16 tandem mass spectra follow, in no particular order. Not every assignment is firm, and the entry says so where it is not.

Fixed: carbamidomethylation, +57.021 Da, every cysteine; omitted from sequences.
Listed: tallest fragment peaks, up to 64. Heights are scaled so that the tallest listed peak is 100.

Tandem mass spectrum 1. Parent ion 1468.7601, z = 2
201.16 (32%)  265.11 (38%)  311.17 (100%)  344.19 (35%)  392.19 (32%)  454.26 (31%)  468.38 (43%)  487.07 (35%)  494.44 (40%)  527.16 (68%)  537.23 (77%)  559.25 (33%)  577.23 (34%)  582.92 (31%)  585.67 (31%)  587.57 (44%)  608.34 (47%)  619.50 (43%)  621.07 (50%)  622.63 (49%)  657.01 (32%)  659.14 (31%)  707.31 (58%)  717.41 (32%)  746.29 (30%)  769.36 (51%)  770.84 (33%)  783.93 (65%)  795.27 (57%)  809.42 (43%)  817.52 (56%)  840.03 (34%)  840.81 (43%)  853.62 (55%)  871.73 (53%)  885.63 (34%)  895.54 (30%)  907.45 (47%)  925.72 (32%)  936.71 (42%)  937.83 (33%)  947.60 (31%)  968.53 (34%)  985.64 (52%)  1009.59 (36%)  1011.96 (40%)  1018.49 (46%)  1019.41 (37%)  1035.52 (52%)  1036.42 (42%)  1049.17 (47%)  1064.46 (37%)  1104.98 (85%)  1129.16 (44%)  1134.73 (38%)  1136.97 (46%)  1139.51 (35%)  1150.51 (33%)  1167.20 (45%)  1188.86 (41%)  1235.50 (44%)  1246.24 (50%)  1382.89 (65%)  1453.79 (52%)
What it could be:
* VATLTSQLSANANLVAAFEQSLVNMTSR	probable, 90%
Explained intensity: 12%
Explained peaks:
608.34,y5
707.31,y6
907.45,y8
1018.49,y19(2+) or y9-NH3
1035.52,y9
1036.42,y9 isotope
1453.79,y13

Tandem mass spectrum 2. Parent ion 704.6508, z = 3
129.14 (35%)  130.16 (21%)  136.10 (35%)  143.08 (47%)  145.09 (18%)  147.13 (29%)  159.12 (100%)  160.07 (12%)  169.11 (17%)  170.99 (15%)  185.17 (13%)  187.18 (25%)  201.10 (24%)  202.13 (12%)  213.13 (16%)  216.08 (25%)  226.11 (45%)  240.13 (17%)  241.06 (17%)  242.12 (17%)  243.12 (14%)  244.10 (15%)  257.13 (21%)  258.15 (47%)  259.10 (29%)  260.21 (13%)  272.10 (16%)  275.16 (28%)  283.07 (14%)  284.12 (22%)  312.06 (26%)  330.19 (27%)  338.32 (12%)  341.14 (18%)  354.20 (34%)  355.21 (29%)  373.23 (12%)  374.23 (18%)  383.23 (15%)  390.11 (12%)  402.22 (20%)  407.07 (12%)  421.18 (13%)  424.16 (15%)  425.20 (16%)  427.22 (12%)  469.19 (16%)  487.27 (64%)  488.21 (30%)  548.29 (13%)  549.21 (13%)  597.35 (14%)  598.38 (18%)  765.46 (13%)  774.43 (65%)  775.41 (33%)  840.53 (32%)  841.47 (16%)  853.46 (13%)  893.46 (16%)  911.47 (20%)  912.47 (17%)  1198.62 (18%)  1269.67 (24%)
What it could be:
* SGAWFYNSGSNTPQQPDQK	secure, 99%
Explained intensity: 37%
Protein: Regulating synaptic membrane exocytosis protein 2 (Rims2, Q9JIS1)
Explained peaks:
129.14,y1-H2O
136.10,immonium Y
145.09,b2
147.13,y1
159.12,immonium W
216.08,b3
244.10,y4(2+)
257.13,y2-H2O
258.15,y2-NH3
275.16,y2
373.23,y3-NH3
374.23,a4
390.11,y3
402.22,b4
487.27,y4
549.21,b5
597.35,y5-H2O
840.53,y7
841.47,y7 isotope

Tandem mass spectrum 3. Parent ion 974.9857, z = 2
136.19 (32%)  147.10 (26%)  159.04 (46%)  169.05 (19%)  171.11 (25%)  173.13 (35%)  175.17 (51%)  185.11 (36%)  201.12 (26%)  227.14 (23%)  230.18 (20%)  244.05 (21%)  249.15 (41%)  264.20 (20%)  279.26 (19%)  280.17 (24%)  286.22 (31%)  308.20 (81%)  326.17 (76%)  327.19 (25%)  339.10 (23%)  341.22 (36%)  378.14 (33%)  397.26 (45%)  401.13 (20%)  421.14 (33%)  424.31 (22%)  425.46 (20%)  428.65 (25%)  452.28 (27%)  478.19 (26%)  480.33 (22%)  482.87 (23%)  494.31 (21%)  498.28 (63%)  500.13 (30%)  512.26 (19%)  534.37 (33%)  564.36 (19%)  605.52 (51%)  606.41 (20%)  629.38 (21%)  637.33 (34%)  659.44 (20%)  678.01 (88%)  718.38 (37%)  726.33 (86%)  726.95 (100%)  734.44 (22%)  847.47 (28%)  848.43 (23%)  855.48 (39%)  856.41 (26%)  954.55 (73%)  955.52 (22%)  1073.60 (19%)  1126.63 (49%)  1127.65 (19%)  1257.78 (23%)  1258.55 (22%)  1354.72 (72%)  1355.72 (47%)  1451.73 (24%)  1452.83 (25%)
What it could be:
* [-17.0265]-QTLATPPMGDVHIAIMDR	secure, 99%
Explained intensity: 53%
Protein: Regulating synaptic membrane exocytosis protein 3 (Rims3, Q9JIR3)
Explained peaks:
175.17,y1
185.11,a2
308.20,b3-H2O
326.17,b3
397.26,b4
421.14,y3
480.33,b5-H2O
498.28,b5
534.37,y4
605.52,y5
606.41,y5 isotope
629.38,y11(2+)
678.01,y12(2+)
718.38,y6
726.33,y13(2+)
855.48,y7
856.41,y7 isotope
954.55,y8
955.52,y8 isotope
1126.63,y10
1127.65,y10 isotope
1257.78,y11
1354.72,y12
1355.72,y12 isotope
1451.73,y13
1452.83,y13 isotope

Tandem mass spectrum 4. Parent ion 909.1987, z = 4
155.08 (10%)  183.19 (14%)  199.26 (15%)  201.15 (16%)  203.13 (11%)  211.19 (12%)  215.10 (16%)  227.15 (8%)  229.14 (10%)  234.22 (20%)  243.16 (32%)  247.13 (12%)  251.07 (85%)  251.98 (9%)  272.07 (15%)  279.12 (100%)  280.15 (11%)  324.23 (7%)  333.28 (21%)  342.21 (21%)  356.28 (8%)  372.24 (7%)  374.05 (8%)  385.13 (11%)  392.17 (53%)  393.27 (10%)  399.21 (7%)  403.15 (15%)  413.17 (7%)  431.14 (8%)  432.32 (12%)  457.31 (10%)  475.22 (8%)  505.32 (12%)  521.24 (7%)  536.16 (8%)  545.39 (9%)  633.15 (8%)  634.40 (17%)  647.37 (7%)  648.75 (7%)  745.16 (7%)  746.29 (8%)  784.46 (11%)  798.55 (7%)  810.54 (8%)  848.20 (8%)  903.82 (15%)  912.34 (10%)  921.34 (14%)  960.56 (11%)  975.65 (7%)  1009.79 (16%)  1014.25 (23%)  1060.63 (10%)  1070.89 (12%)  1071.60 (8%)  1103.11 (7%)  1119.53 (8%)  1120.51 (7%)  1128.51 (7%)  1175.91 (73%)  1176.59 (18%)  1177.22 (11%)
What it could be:
* DYIIEVMDSSMPLIGEHVEEDKQLMADLVVSK	probable, 90%
Explained intensity: 48%
Protein: Synapsin-3 (Syn3, O70441)
Explained peaks:
234.22,y2
251.07,a2
279.12,b2
333.28,y3
392.17,b3
393.27,b3 isotope
432.32,y4
505.32,b4
545.39,y5
634.40,b5
784.46,y21(3+)
921.34,y16(2+)
975.65,y9
1014.25,y18(2+)
1119.53,y30(3+)
1175.91,y21(2+)

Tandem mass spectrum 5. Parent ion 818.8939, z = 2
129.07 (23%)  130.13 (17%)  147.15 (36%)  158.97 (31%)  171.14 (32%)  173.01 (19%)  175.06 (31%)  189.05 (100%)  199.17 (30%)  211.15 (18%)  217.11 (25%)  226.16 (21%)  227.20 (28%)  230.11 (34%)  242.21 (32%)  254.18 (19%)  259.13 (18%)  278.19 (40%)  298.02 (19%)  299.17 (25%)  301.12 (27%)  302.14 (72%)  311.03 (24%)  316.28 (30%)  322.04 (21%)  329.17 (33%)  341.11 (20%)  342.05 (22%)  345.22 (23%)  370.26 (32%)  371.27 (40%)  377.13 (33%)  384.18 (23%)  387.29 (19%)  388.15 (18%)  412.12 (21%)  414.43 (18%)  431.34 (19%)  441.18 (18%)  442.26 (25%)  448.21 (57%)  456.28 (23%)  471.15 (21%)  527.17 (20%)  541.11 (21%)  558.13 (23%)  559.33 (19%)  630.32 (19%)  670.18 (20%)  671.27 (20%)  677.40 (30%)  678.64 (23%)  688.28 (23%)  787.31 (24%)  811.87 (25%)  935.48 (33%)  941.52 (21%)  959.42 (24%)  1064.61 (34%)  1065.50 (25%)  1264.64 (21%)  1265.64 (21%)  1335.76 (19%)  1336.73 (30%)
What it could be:
* MGIASIEEETQAVMK	probable, 90%
Explained intensity: 37%
Explained peaks:
129.07,y1-H2O
147.15,y1
171.14,b2-H2O
189.05,b2
278.19,y2
302.14,b3
345.22,a4
377.13,y3
431.34,y4-NH3
442.26,b5-H2O
448.21,y4
677.40,y6
935.48,y8
1064.61,y9
1065.50,y9 isotope
1264.64,y11
1265.64,y11 isotope
1335.76,y12

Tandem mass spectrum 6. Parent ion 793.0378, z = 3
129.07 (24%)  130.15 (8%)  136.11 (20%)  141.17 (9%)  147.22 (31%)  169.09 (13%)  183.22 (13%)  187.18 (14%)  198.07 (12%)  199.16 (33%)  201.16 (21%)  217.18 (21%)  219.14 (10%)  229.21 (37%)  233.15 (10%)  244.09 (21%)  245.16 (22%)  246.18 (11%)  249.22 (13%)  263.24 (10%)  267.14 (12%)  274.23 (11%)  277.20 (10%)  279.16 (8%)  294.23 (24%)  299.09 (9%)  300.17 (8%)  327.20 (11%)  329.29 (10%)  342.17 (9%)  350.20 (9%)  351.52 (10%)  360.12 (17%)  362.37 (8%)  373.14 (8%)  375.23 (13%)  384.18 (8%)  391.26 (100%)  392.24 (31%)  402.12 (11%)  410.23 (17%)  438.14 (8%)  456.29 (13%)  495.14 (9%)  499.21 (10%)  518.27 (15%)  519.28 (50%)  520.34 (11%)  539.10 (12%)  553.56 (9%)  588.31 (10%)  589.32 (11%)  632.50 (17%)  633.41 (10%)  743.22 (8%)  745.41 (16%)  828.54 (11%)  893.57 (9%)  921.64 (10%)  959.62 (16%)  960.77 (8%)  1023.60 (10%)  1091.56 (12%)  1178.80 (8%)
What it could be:
* IDMYADGTQDLMMM[+15.9949]IIGAPFK	uncertain, 50%
* IDMYADGTQDLMM[+15.9949]MIIGAPFK	outside chance, 30%
Explained peaks, assuming the first:
129.07,y1-H2O
136.11,immonium Y
147.22,y1
201.16,a2
229.21,b2
277.20,y2-NH3
294.23,y2
342.17,b3-H2O
360.12,b3
391.26,y3
392.24,y3 isotope
519.28,y5
520.34,y5 isotope
632.50,y6
743.22,b13(2+)
745.41,y7
1023.60,y9

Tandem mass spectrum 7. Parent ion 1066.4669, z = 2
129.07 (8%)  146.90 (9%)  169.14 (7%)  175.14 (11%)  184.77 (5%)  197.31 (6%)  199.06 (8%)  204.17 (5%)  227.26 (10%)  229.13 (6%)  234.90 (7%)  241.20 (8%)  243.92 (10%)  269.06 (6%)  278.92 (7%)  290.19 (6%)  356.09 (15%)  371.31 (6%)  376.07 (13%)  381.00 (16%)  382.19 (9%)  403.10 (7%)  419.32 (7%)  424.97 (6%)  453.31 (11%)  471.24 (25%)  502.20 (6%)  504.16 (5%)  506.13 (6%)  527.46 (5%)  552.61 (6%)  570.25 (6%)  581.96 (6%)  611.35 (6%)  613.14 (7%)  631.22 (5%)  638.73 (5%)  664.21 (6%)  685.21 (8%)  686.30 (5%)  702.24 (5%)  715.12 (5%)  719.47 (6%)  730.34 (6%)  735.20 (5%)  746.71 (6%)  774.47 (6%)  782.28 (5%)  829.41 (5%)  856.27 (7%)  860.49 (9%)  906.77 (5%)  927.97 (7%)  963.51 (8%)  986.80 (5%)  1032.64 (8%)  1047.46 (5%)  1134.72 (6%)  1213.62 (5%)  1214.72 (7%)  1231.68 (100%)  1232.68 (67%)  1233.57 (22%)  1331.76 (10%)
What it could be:
* GNPEEDCVPSTSPMEVLDR	secure, 99%
Explained intensity: 40%
Protein: Hamartin (Tsc1, Q9Z136)
Explained peaks:
175.14,y1
241.20,a3
269.06,b3
290.19,y2
381.00,b4-NH3
403.10,y3
502.20,y4
631.22,y5
1047.46,y9
1134.72,y10
1213.62,y11-H2O
1214.72,y11-NH3
1231.68,y11
1232.68,y11 isotope

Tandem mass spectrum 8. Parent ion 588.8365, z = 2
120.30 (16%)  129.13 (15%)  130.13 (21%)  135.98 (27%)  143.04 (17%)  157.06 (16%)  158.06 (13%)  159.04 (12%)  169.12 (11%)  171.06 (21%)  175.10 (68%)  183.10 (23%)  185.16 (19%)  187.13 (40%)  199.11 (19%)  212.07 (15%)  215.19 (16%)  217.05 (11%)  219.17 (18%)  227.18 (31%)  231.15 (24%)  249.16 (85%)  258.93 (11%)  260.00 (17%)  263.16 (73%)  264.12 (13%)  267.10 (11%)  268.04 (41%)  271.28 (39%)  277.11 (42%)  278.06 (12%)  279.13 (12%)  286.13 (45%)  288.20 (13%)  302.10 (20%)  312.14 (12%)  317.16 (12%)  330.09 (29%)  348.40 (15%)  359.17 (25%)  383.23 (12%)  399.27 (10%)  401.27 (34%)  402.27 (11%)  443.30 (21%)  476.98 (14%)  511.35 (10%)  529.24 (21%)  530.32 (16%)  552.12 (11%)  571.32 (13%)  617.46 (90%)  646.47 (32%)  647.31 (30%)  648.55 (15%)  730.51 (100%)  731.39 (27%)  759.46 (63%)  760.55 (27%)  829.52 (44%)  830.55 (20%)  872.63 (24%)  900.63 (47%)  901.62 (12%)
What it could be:
* EFAVLSELLR	secure, 99%
Explained intensity: 40%
Protein: RAB2, member RAS oncogene family-like (Ralgdsl2, A0ABZ3NN63)
Explained peaks:
157.06,y1-H2O
175.10,y1
249.16,a2
277.11,b2
288.20,y2
330.09,b3-H2O
383.23,y3-H2O
401.27,y3
402.27,y3 isotope
530.32,y4
617.46,y5
730.51,y6
731.39,y6 isotope
829.52,y7
830.55,y7 isotope
900.63,y8
901.62,y8 isotope

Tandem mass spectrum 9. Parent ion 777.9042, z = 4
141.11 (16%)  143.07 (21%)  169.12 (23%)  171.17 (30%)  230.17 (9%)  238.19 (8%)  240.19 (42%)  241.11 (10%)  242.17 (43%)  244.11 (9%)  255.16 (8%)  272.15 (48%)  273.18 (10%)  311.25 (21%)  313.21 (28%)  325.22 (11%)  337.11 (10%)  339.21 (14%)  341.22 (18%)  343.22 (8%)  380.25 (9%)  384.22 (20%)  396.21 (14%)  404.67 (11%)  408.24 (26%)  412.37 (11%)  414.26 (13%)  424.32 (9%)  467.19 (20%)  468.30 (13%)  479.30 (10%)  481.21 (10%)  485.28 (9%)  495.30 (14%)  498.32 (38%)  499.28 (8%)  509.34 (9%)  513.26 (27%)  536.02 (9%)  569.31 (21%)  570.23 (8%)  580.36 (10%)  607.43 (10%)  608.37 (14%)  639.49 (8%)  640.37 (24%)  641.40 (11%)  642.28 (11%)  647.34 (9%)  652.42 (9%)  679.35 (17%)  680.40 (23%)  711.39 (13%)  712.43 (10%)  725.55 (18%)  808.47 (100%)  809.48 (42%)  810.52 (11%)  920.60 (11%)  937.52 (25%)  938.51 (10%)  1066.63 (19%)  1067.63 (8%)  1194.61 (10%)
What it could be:
* AVAVATPAPAAPAAVSAAATPSAQEEPAAAPEPR	probable, 90%
Explained intensity: 55%
Protein: Serine and arginine repetitive matrix 1 (Srrm1, F7FND9)
Explained peaks:
143.07,a2
171.17,b2
242.17,b3
255.16,y2-NH3
272.15,y2
313.21,a4
341.22,b4
412.37,b5
495.30,b6-H2O
498.32,y4
499.28,y4 isotope
513.26,b6
569.31,y5
570.23,y5 isotope
640.37,y6
641.40,y6 isotope
711.39,y7
725.55,y14(2+)
808.47,y8
809.48,y8 isotope
920.60,b11
937.52,y9
938.51,y9 isotope
1066.63,y10
1067.63,y10 isotope
1194.61,y11

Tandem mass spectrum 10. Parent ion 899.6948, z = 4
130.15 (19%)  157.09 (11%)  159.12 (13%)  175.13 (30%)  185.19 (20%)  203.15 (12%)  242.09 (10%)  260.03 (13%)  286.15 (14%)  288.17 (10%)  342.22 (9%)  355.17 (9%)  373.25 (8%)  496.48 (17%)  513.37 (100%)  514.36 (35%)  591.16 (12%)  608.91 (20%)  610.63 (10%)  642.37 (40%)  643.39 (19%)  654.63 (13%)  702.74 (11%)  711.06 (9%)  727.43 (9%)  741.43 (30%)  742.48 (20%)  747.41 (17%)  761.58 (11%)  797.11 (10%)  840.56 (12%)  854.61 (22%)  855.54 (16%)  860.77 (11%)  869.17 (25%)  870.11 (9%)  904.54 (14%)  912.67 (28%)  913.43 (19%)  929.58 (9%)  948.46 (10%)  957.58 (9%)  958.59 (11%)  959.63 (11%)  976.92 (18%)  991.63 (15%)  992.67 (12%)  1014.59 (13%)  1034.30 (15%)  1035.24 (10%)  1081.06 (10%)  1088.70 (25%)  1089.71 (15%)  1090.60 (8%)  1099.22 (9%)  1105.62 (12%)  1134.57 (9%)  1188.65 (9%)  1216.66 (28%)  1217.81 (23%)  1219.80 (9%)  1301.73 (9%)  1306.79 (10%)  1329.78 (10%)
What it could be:
* TTTWTRPIMQLAEDGASGSATNSNNHLVEPQIR	secure, 99%
Explained intensity: 64%
Protein: HECT-type E3 ubiquitin transferase (Nedd4l, A0A0G2JUY1)
Explained peaks:
159.12,immonium W
175.13,y1
185.19,b2-H2O
203.15,b2
286.15,b3-H2O
288.17,y2
496.48,y8(2+)
513.37,y4
514.36,y4 isotope
608.91,b10(2+) or y17(3+)
642.37,y5
643.39,y5 isotope
711.06,y12(2+)
741.43,y6
747.41,b6
761.58,y13(2+)
797.11,y14(2+)
840.56,y15(2+)
854.61,y7
855.54,y7 isotope
869.17,y16(2+)
912.67,y17(2+)
929.58,a8
957.58,b8
991.63,y8
1034.30,y20(2+)
1105.62,y9
1188.65,a10
1216.66,b10
1217.81,b10 isotope
1219.80,y10
1301.73,a11
1306.79,y11
1329.78,b11

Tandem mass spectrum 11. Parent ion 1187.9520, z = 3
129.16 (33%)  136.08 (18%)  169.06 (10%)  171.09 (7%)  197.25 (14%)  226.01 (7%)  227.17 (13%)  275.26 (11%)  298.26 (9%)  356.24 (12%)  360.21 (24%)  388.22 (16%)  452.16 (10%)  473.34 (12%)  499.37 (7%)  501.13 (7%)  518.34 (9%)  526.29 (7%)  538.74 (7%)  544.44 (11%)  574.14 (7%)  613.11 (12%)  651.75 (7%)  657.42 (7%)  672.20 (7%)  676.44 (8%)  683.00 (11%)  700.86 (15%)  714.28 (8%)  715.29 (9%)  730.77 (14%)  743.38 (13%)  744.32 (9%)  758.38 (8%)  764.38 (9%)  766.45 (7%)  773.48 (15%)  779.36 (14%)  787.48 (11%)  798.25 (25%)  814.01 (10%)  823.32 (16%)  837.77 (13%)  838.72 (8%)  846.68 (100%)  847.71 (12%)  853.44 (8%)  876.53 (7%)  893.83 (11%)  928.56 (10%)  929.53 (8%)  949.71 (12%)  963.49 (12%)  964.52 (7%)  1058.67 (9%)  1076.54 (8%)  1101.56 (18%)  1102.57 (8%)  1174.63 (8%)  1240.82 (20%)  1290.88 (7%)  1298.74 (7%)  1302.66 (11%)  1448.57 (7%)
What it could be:
* ATKSPEEGAETPVYLALLPPGAEGPHGQFVQDKK	probable, 90%
Explained intensity: 34%
Explained peaks:
129.16,y1-H2O
136.08,immonium Y
275.26,y2
388.22,b4
518.34,y4
743.38,b7
764.38,y6
787.48,b15(2+)
846.68,y16(2+)
853.44,b9-H2O
1101.56,b11
1102.57,b11 isotope
1240.82,y11

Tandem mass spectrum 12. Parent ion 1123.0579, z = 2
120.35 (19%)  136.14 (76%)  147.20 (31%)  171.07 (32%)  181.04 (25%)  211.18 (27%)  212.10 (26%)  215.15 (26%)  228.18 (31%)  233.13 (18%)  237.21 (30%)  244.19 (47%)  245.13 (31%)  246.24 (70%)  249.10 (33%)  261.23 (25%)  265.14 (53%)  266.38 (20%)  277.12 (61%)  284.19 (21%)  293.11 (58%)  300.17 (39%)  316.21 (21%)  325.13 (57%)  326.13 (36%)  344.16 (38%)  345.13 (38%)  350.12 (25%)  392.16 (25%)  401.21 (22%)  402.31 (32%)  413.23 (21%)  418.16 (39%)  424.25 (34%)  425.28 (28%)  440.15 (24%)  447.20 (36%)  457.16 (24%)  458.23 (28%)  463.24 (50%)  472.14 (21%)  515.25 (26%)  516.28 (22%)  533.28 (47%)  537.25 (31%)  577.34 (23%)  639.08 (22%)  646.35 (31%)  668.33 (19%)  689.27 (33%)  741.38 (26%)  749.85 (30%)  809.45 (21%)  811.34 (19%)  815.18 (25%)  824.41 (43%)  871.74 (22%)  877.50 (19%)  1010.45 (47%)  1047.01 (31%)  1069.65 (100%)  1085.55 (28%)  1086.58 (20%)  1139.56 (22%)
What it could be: not identified

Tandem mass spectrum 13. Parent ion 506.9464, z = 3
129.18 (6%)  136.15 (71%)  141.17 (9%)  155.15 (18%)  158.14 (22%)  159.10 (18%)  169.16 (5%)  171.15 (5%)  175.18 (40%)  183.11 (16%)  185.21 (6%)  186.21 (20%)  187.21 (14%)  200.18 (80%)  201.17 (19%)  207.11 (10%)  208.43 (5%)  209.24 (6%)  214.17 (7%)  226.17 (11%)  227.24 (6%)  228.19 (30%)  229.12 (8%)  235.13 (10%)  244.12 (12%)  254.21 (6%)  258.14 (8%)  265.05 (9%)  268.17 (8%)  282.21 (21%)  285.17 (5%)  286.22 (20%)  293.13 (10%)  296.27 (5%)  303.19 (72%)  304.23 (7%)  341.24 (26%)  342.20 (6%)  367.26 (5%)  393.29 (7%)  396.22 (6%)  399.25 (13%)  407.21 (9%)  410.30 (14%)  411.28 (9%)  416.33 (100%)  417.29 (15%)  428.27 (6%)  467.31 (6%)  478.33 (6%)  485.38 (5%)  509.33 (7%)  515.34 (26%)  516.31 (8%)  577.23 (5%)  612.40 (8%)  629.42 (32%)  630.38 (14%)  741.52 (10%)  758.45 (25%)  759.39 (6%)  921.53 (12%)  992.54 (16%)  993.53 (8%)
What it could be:
* QDPDGTKYVVLKR	favoured, 75%
Explained peaks:
136.15,immonium Y
158.14,y1-NH3
175.18,y1
226.17,b2-H2O
244.12,b2
285.17,y2-H2O
286.22,y2-NH3
303.19,y2
341.24,b3
399.25,y3-NH3
416.33,y3
417.29,y3 isotope
515.34,y4
516.31,y4 isotope
629.42,y11-H2O(2+)

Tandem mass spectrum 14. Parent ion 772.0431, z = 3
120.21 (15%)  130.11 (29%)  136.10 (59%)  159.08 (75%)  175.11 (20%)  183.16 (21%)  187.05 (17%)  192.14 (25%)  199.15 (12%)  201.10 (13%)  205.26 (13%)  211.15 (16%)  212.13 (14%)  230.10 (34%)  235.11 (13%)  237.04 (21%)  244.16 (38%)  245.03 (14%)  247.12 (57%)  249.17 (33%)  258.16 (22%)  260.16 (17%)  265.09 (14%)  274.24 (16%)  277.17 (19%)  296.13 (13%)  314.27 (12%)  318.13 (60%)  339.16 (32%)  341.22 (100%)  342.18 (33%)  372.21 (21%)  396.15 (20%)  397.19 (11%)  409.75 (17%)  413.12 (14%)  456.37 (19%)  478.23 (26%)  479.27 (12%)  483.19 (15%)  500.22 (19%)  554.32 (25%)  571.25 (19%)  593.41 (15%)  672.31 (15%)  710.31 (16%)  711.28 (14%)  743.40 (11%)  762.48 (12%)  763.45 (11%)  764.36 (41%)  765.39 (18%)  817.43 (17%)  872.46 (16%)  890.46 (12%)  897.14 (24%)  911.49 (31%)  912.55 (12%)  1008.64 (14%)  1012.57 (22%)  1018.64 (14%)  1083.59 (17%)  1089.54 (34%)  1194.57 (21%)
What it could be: no peptide assigned

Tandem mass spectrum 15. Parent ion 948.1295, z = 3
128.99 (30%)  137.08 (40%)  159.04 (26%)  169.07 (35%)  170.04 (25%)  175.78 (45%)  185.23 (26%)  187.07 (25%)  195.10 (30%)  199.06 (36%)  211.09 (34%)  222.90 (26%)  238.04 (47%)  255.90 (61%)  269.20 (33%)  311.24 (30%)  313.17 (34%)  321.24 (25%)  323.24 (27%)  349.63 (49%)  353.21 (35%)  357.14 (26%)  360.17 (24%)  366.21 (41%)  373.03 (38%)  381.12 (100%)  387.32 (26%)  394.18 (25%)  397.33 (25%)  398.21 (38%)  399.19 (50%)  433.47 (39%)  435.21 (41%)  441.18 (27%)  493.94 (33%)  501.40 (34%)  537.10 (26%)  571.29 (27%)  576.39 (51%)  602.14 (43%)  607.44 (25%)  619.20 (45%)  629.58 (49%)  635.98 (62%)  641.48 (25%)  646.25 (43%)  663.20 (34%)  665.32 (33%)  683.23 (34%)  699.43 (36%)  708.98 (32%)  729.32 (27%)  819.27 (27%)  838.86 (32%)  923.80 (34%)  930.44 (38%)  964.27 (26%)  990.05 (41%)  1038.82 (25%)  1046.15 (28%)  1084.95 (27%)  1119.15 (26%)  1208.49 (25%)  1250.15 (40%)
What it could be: none found

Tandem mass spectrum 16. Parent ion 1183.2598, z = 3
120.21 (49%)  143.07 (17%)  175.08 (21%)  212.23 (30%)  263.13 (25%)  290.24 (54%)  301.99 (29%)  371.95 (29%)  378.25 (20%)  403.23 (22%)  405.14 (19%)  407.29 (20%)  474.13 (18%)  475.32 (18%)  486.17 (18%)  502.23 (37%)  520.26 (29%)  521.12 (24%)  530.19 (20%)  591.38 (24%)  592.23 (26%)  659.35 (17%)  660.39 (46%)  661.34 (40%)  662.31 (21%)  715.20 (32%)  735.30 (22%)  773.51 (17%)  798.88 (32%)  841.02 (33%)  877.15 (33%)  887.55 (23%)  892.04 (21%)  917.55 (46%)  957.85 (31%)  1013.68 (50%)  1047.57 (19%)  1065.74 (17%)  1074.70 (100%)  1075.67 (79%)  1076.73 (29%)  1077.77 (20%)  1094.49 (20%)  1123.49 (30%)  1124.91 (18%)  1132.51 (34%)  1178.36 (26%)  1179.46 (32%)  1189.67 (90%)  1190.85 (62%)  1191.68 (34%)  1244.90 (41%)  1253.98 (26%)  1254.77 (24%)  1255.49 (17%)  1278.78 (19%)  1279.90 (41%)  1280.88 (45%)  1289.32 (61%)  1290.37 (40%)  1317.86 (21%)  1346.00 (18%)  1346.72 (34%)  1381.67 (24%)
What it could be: no confident match

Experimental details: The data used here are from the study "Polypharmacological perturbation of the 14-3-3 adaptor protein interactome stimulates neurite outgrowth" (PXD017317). Taxonomy: Rattus norvegicus. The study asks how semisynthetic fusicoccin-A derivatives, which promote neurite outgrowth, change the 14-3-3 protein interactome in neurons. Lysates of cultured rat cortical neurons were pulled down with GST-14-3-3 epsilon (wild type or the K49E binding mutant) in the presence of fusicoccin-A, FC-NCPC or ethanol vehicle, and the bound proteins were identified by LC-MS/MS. The proteins were cleaved with trypsin. The mass spectrometer was Orbitrap Fusion. Fragments were measured at unit resolution, so match them within 0.5 m/z.